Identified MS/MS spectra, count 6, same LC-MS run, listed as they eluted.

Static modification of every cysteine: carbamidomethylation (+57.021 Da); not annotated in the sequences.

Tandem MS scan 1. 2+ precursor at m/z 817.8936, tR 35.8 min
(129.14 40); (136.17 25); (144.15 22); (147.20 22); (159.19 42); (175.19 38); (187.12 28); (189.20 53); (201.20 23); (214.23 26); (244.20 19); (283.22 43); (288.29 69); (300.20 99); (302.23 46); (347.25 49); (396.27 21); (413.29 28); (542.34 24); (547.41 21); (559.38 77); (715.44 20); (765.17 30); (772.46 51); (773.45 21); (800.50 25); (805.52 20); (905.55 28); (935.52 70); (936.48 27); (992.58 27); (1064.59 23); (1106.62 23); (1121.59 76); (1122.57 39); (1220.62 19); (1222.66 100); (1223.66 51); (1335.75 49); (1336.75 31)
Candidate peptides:
1. SVDLNNSGSVDASELK - probable
Assignments: {"129.14": "y1-H2O", "147.20": "y1", "159.19": "a2", "187.12": "b2", "302.23": "b3", "547.41": "y5", "905.55": "y9", "992.58": "y10", "1106.62": "y11", "1220.62": "y12"}

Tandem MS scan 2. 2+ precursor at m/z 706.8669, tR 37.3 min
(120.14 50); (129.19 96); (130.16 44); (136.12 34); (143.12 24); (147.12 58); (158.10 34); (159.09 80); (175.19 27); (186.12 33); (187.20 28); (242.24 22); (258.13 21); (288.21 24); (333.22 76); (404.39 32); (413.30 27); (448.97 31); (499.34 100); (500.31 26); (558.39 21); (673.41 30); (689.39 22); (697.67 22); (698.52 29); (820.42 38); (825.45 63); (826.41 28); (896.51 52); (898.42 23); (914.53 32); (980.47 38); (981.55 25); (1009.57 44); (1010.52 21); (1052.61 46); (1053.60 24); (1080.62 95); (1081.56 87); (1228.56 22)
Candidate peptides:
1. NRIDPNDALAWK - secure
Assignments: {"129.19": "y1-H2O", "147.12": "y1", "159.09": "W immonium", "333.22": "y2", "404.39": "y3", "413.30": "b7²⁺", "448.97": "b8²⁺ or y8-H2O²⁺", "499.34": "b4", "825.45": "b7", "826.41": "b7 13C", "896.51": "b8", "914.53": "y8", "1009.57": "b9", "1010.52": "b9 13C", "1080.62": "b10"}

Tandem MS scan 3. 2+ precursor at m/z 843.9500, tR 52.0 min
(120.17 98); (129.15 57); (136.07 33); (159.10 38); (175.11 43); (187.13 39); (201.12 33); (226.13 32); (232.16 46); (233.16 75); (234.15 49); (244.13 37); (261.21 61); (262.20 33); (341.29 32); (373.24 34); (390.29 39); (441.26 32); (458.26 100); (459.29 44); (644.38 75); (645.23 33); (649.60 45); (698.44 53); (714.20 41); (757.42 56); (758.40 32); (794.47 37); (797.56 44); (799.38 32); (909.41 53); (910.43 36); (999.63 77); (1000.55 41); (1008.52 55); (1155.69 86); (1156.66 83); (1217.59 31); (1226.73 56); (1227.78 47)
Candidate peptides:
1. FLEAAGVNKLWPEGR - secure
Assignments: {"159.10": "W immonium", "175.11": "y1", "232.16": "y2", "233.16": "a2", "261.21": "b2", "390.29": "b3", "458.26": "y4", "644.38": "y5", "645.23": "y5 13C", "649.60": "y12²⁺", "714.20": "y13²⁺", "757.42": "y6", "758.40": "y6 13C", "999.63": "y8", "1000.55": "y8 13C", "1155.69": "y10", "1226.73": "y11", "1227.78": "y11 13C"}

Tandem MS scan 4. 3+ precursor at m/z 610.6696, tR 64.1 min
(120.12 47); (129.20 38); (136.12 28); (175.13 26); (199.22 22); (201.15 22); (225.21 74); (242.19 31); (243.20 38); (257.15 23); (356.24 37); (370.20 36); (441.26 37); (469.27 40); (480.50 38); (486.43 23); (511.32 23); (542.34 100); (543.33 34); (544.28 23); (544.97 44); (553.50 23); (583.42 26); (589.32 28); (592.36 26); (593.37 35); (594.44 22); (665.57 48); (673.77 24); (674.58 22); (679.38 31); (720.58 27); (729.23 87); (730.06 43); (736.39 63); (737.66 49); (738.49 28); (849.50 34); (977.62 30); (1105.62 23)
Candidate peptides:
1. [Acetyl]-SLIQQIQQLGHPAQAR - secure
Assignments: {"175.13": "y1", "243.20": "b2", "356.24": "b3", "542.34": "y5", "543.33": "y5 13C", "553.50": "y10²⁺", "673.77": "y12²⁺", "679.38": "y6", "729.23": "b13²⁺", "736.39": "y7", "849.50": "y8", "977.62": "y9", "1105.62": "y10"}

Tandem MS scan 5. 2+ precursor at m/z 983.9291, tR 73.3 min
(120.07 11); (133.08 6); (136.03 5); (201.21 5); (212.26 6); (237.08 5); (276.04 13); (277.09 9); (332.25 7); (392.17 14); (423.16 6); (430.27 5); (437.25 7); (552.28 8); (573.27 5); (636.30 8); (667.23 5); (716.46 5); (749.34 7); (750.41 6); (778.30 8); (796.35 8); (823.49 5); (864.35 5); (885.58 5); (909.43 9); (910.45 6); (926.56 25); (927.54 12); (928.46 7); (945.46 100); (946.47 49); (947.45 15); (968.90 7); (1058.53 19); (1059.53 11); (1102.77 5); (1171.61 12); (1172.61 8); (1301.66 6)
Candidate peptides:
1. DCFEDELIPVLEDCGR - secure
Assignments: {"120.07": "F immonium", "276.04": "b2", "392.17": "y3", "423.16": "b3", "552.28": "b4", "636.30": "y5", "667.23": "b5", "749.34": "y6", "778.30": "b6-H2O", "796.35": "b6", "909.43": "b7", "910.45": "b7 13C", "926.56": "y15²⁺", "945.46": "y8", "946.47": "y8 13C", "1058.53": "y9", "1059.53": "y9 13C", "1171.61": "y10", "1172.61": "y10 13C"}

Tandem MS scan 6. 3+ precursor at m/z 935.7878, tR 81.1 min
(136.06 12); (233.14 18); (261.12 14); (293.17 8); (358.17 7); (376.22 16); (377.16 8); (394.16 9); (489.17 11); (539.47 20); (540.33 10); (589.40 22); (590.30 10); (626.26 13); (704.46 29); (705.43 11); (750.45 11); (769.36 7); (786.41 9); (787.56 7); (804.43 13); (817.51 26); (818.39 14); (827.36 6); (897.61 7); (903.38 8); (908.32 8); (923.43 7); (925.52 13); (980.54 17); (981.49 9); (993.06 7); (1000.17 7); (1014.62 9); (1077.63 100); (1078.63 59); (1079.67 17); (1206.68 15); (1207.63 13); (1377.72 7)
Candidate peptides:
1. EYTLPSLPYSYDGLEPYIDEATLR - probable
Assignments: {"136.06": "Y immonium", "293.17": "b2", "376.22": "b3-H2O", "394.16": "b3", "539.47": "y9²⁺", "589.40": "y5", "590.30": "y5 13C", "704.46": "y6", "705.43": "y6 13C", "786.41": "b7-H2O", "804.43": "b7", "817.51": "y7", "818.39": "y7 13C", "980.54": "y8", "981.49": "y8 13C", "1077.63": "y9", "1078.63": "y9 13C", "1206.68": "y10", "1207.63": "y10 13C"}

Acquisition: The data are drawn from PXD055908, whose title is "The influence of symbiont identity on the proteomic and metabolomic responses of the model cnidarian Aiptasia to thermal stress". The sample is from Exaiptasia diaphana. Sample details: material: host tissue fraction (symbionts removed). The proteins were cleaved with trypsin. Mass spectrometer Orbitrap Fusion Lumos, fragmentation HCD. The fragment scans are low resolution (about ±0.5 m/z).